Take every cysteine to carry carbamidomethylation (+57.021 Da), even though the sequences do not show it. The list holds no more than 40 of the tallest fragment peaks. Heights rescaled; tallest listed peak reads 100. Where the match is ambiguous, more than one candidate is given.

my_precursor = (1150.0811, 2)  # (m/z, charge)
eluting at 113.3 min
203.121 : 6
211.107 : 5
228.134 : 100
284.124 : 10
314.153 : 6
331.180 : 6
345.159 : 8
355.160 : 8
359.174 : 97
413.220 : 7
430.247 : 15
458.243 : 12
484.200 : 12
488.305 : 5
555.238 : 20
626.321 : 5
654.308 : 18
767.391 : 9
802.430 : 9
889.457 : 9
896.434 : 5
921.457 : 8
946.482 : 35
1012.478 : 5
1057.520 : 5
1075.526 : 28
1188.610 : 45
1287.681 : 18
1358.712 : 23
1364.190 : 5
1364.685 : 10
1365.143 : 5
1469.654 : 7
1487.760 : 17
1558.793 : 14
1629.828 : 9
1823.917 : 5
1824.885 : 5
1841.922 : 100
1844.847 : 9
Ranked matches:
- LNMVPDAAEAVIEGSGQEDILK 0.99
Modifications: none | Theoretical neutral mass: 2298.1413 Da | Protein match: Dipeptidase PepV (BATR1942_12795, A0ABN3ZEQ4) | Position in protein: 215-236 | Residues whose order the peaks leave open: L1-N2, P5-D6, G16-E18, D19-K22
Matched peaks:
| m/z | ion |
|---|---|
| 211.107 | b2-NH3+ |
| 228.134 | b2+ |
| 284.124 | internal-PDA |
| 331.180 | a3+ |
| 345.159 | internal-NMV |
| 355.160 | internal-PDAA |
| 359.174 | b3+ |
| 430.247 | a4+ |
| 458.243 | b4+ |
| 484.200 | internal-PDAAE |
| 488.305 | y4+ |
| 555.238 | internal-PDAAEA |
| 802.430 | y7+ |
| 889.457 | y8+ |
| 921.457 | y18++ |
| 946.482 | y9+ |
| 1012.478 | b10+ |
| 1057.520 | y10-H2O+ |
| 1075.526 | y10+ |
| 1188.610 | y11+ |
| 1287.681 | y12+ |
| 1358.712 | y13+ |
| 1487.760 | y14+ |
| 1558.793 | y15+ |
| 1629.828 | y16+ |
| 1823.917 | y18-H2O+ |
| 1824.885 | y18-NH3+ |
| 1841.922 | y18+ |

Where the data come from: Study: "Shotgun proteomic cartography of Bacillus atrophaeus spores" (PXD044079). Species: Bacillus atrophaeus ATCC 9372. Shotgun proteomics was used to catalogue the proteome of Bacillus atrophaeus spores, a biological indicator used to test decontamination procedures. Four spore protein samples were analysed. The sample: strain: ATCC 9372; material: spores; extract: SDS-PAGE single band, trypsin digest. Digestion protease: trypsin. The instrument in this experiment was Q Exactive HF.